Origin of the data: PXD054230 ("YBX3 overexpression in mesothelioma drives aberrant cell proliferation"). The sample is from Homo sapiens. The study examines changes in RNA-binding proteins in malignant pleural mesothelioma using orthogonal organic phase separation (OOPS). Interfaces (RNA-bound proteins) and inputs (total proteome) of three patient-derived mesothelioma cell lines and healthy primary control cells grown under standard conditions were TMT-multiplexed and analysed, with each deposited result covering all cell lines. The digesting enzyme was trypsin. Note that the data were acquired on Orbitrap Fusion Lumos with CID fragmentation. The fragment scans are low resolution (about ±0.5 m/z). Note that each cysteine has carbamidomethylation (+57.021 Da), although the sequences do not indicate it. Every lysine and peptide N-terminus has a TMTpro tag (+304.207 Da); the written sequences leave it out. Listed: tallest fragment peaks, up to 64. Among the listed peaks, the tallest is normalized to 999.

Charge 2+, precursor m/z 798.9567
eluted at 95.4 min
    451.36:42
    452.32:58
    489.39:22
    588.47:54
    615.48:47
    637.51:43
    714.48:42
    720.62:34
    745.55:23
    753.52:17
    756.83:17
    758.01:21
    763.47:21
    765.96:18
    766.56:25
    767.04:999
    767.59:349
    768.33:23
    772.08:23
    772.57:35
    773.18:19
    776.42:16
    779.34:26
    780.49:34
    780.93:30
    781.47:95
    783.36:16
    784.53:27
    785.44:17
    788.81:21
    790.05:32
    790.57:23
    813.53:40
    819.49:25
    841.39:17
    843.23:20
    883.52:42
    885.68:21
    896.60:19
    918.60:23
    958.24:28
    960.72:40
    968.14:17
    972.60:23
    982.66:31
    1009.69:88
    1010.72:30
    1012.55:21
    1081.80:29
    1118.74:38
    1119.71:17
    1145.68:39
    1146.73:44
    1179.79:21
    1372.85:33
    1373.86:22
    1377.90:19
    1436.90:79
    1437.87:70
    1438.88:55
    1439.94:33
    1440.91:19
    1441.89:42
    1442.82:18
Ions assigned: 451.36 y1, 637.51 y2, 784.53 y3, 883.52 y4, 982.66 y5, 1145.68 y6, 452.32 b1, 615.48 b2, 714.48 b3, 813.53 b4, 1146.73 b6, 766.56 y3-H2O, 790.05 parent-H2O^2, 785.44 y3 isotope
Putative peptide: FYVVM(+15.99)WK 99%
Mods: oxidation on M5 | Monoisotopic mass: 1595.9031 Da | Explained intensity: 16% | Observed mass: 1595.899 Da | Stretches of unproven order: none